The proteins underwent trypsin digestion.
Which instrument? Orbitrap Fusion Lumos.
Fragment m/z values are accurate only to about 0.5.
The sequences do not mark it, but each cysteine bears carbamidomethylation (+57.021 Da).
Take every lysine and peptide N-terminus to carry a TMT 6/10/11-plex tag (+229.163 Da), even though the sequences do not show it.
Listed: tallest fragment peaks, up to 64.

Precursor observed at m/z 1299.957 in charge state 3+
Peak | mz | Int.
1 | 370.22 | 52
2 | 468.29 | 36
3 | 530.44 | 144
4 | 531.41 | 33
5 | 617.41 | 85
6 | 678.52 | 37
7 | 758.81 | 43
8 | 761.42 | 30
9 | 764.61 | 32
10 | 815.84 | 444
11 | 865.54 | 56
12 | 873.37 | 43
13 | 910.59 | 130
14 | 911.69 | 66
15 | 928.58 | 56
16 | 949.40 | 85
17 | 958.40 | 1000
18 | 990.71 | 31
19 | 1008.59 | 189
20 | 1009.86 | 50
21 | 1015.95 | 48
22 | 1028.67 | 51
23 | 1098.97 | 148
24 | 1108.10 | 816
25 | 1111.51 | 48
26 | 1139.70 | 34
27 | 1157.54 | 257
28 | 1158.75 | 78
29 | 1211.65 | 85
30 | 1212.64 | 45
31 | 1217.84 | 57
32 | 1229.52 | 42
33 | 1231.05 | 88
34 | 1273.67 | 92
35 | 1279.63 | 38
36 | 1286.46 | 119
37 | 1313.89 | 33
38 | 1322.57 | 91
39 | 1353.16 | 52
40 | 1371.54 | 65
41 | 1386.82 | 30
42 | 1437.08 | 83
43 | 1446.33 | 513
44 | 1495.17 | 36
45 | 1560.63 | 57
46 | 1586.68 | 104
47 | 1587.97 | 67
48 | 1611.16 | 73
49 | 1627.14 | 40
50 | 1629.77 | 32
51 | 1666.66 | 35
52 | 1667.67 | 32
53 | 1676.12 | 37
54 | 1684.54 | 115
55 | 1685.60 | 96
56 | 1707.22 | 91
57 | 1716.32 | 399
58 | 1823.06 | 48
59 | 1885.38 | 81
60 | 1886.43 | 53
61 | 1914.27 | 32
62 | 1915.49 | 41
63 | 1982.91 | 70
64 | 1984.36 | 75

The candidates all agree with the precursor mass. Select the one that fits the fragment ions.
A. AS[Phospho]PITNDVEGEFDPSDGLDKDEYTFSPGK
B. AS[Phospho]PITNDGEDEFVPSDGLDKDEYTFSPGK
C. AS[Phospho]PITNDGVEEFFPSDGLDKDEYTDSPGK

B, that is, AS[Phospho]PITNDGEDEFVPSDGLDKDEYTFSPGK. Looking at matched b and y ions, we get 22 for A, 24 for B and 11 for C.

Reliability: very strong
Fragment ions: {"y3": 530.44, "y4": 617.41, "y5": 764.61, "y6": 865.54, "y8": 1157.54, "y10": 1629.77, "y10++": 815.84, "y18++": 1231.05, "y27++": 1716.32, "b2": 468.29, "b4": 678.52, "b7": 1008.59, "b20++": 1313.89, "y8-H2O": 1139.70, "y19-H2O++": 1286.46, "b2-H3PO4": 370.22, "b5-H2O": 761.42, "b7-H3PO4": 910.59, "b10-H3PO4": 1211.65, "b13-H3PO4": 1586.68, "b13-H2O": 1666.66, "b21-H3PO4++": 1322.57, "b22-H3PO4++": 1386.82, "y13++ or y22-H2O+++": 958.40, "y16-H2O++ or y16-NH3++": 1098.97, "y22-H2O++ or y22-NH3++": 1437.08, "y27-H2O++ or y27-NH3++": 1707.22, "y3 isotope": 531.41, "b7-H3PO4 isotope": 911.69, "b10-H3PO4 isotope": 1212.64, "b13-H2O isotope": 1667.67}